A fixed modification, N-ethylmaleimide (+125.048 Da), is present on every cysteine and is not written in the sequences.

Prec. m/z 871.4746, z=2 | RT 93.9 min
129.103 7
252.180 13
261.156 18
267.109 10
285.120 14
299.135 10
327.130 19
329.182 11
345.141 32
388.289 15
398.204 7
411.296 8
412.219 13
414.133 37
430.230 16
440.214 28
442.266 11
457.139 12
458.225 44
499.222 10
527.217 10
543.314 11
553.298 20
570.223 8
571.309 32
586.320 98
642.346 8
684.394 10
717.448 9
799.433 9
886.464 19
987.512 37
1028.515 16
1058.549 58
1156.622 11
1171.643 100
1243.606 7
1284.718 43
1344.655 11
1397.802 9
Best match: ESGAIIIATSNVPEVNK
ID confidence: 0.99
Could also be: n/a
Elemental formula: C75H128N20O27 | Calculated monoisotopic mass: 1740.9258 Da | Precursor error: +5.1 ppm | Explained intensity: 75% | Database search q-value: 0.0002 | Protein: LD38433p (Dmel\CG5112, Q9VBQ5) | Species: Drosophila melanogaster
Fragment matches:
129.103 y1-H2O
261.156 y2
327.130 b4-H2O
329.182 int(SGAI)
345.141 b4
398.204 int(SNVP)
411.296 int(AIII)
430.230 a5
440.214 b5-H2O
458.225 b5
543.314 a6
553.298 b6-H2O
571.309 b6
586.320 y5
684.394 b7
799.433 y7
886.464 y8
987.512 y9
1058.549 y10
1156.622 b12
1171.643 y11
1284.718 y12
1397.802 y13

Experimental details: The sample originates from Drosophila melanogaster. Sample details: strain: S2R+; material: cells; silac mix: Hakai knockdown (heavy) vs lacZ control knockdown (light), forward. The digesting enzyme was trypsin. Run on Q Exactive Plus, fragmented with HCD.